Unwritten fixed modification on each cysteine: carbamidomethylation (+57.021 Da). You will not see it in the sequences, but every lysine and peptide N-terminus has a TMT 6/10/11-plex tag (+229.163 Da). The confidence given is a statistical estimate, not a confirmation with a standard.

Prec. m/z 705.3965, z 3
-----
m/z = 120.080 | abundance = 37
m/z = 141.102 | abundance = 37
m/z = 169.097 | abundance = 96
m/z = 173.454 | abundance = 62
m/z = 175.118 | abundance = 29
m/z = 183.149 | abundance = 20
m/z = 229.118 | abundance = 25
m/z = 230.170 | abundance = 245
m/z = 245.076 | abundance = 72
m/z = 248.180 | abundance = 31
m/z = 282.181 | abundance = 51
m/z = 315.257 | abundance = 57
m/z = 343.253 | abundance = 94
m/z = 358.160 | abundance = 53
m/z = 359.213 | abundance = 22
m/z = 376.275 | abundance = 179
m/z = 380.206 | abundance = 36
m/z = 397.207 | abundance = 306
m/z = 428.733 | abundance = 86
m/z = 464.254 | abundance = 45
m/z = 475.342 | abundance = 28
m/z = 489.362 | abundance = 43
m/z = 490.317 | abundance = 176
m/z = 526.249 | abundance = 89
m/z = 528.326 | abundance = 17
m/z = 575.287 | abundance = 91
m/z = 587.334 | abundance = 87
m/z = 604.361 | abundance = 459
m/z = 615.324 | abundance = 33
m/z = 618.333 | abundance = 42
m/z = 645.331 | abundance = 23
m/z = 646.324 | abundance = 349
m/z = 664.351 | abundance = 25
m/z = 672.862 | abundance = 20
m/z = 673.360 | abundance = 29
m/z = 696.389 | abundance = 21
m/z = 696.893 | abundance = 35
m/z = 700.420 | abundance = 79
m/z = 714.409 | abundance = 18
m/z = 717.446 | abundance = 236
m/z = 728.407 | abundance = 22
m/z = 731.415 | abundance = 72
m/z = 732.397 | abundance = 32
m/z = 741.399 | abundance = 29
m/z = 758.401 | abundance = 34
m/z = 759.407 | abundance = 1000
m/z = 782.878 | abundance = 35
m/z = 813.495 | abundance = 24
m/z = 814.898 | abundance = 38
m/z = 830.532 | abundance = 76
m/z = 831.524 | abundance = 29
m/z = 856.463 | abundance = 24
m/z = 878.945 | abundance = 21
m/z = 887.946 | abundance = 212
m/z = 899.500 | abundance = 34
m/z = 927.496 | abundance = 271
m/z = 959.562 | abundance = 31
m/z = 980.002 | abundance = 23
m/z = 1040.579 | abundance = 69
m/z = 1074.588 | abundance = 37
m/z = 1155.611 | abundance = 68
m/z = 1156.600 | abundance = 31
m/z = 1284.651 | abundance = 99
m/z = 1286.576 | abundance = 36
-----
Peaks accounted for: 376.275 y1, 490.317 y2, 604.361 y3, 717.446 y4, 830.532 y5, 959.562 y6, 1074.588 y7, 359.213 b1, 575.287 b3, 646.324 b4, 759.407 b5, 856.463 b6, 927.496 b7, 1040.579 b8, 1155.611 b9, 1284.651 b10, 587.334 y3-NH3, 700.420 y4-NH3, 813.495 y5-NH3, 741.399 b5-H2O, 618.333 a4, 731.415 a5, 899.500 a7, 141.102 internal-PA-CO, 169.097 internal-PA, 229.118 internal-LD, 245.076 internal-DE, 282.181 internal-ALP, 358.160 internal-LDE, 397.207 internal-PALD, 526.249 internal-PALDE, 230.170 intact tag
Proposed peptides:
* ESEALPALDELLNNK | 99%
Modified residues: only the fixed ones; Precursor error: +0.2 ppm; Explained intensity: 78%; Protein match: Probable caffeoyl-CoA O-methyltransferase At4g26220 (At4g26220, Q9C5D7); Position in protein: 123-137; Organism: Arabidopsis thaliana

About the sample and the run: Sample: Arabidopsis thaliana. Recorded for this sample: material: seedling. Peptides were generated by digestion with trypsin. The fragmentation method was HCD, and the measurements were made on Q Exactive.